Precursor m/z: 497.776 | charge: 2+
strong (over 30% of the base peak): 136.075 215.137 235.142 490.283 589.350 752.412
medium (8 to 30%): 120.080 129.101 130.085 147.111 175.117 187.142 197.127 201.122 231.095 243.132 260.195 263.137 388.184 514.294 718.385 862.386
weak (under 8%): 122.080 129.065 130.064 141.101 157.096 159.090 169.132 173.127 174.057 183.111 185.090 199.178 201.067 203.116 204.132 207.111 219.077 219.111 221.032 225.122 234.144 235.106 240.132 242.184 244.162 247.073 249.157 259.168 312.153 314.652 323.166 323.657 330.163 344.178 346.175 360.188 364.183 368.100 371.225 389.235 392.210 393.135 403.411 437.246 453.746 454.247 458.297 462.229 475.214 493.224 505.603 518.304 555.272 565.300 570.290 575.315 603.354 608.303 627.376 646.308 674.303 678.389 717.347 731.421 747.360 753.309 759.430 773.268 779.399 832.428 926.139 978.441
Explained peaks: 129.101 y1-H2O, 130.085 y1-NH3, 136.075 Y immonium, 147.111 y1, 173.127 VT-CO internal, 183.111 VT-H2O internal, 201.122 VT internal, 215.137 a2, 225.122 b2-H2O, 231.095 TE internal, 235.142 YV-CO internal, 242.184 y2-H2O, 243.132 b2, 260.195 y2, 263.137 YV internal, 312.153 VTE-H2O internal, 330.163 VTE internal, 344.178 TEL internal, 346.175 YVT-H2O internal, 364.183 YVT internal, 371.225 y3-H2O, 388.184 b3-H2O, 389.235 y3, 490.283 y4, 493.224 YVTE internal, 589.350 y5, 752.412 y6
Putative IDs:
1. EIYVTELK: very strong
Theoretical neutral mass: 993.5383 Da | Intensity explained: 69% | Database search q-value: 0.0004

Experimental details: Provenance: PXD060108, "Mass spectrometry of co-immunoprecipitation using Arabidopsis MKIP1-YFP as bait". This sample is of Arabidopsis thaliana origin. Experimental condition: strain: Col-0; extract: anti-YFP co-immunoprecipitate. Cleavage enzyme: trypsin. Instrument of acquisition: Q Exactive. The peak lists were processed by MaxQuant, which moves fragments of known charge to their 1+ m/z.